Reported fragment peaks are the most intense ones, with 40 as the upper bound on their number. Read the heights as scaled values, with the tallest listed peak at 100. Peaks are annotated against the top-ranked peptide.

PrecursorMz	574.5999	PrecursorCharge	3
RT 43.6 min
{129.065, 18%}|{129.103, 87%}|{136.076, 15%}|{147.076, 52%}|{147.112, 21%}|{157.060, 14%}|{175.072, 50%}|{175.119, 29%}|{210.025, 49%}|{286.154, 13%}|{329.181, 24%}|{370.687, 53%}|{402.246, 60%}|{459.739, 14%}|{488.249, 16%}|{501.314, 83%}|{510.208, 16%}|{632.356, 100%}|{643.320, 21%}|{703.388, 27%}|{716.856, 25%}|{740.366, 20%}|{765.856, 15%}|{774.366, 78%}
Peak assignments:
632.356: y_5
501.314: y_4
774.366: y_13++
402.246: y_3
147.076: a_2
175.072: b_2
175.119: y_1
703.388: y_6
716.856: y_12++
510.208: b_9++
765.856: y_13-NH3++
157.060: b_2-H2O
286.154: y_2-NH3
First choice: SSDTDRQNDAMVVQR - 0.99
PTMs: none
Elemental formula: C66H112N24O28S
Theoretical neutral mass: 1720.7799 Da
Precursor error: -1.2 ppm
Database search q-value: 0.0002

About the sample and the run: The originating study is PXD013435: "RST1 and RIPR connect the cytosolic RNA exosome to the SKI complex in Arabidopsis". Source organism: Arabidopsis thaliana. Recorded for this sample: strain: Col-0; material: flower buds. Digested with trypsin. Instrument of acquisition: Q Exactive.